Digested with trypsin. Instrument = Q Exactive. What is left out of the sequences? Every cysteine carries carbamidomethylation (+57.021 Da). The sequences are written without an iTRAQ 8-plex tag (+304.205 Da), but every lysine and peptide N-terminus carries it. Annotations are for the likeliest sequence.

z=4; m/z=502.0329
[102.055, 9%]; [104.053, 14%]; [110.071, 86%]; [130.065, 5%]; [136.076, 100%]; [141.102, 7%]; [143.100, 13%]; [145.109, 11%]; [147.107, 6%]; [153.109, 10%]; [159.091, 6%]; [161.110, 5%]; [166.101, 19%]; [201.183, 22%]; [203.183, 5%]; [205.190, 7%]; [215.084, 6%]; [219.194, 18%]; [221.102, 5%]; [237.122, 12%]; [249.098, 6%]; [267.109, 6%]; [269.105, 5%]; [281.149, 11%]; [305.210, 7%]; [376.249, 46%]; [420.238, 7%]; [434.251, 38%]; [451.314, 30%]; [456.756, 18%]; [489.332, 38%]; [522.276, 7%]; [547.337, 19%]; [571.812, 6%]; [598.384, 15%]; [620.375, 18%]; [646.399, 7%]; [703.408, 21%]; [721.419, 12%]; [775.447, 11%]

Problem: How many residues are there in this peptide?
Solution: It has 11 residues.

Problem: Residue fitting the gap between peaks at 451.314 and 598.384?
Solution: The separation is 147.070, consistent with phenylalanine (F) at residue mass 147.068.

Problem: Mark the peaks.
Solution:
- 451.314: y1
- 598.384: y2
- 434.251: b1
- 547.337: b2
- 646.399: b3
- 775.447: b4
- 456.756: b5^2+
- 522.276: b6^2+
- 571.812: b7^2+
- 102.055: imm E
- 104.053: imm M
- 110.071: imm H
- 305.210: tag ion

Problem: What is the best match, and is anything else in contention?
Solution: {"EIVEHMVQHFK": "secure"}

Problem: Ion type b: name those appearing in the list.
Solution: b1, b2, b3, b4, b5, b6 and b7.

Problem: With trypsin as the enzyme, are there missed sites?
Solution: No site was missed.

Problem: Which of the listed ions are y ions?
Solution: y1 and y2.